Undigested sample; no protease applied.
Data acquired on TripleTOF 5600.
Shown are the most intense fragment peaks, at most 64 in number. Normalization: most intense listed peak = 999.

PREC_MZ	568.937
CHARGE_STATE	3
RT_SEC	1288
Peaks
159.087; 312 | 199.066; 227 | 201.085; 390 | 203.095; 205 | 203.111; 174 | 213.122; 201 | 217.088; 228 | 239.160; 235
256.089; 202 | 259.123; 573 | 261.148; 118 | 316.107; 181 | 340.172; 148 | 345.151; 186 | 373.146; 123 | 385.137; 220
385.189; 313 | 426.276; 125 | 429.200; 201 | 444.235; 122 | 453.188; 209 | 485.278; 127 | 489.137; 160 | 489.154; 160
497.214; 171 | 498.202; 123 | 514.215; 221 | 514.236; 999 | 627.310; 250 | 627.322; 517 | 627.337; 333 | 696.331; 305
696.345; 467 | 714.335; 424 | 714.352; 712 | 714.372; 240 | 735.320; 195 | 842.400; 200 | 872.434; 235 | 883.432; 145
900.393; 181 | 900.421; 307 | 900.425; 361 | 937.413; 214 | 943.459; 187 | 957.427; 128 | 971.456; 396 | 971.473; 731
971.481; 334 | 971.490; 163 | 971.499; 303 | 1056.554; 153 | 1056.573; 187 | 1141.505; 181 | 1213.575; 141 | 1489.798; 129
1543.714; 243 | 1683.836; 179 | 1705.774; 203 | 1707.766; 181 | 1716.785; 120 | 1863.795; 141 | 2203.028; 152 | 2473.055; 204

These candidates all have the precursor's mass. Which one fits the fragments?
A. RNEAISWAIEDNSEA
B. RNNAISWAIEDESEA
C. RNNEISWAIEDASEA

RNNEISWAIEDASEA, labeled C.

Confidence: confident, 99%
Ion assignments:
ion	m/z
b4+	514.236
b8+	971.473
b6+	714.352
b5+	627.322
b6-H2O+	696.345
y2-H2O+	201.085
b7+	900.425
b3+	385.189
a7+	872.434
internal-AIED	429.200
b4-NH3+	497.214
b10+	1213.575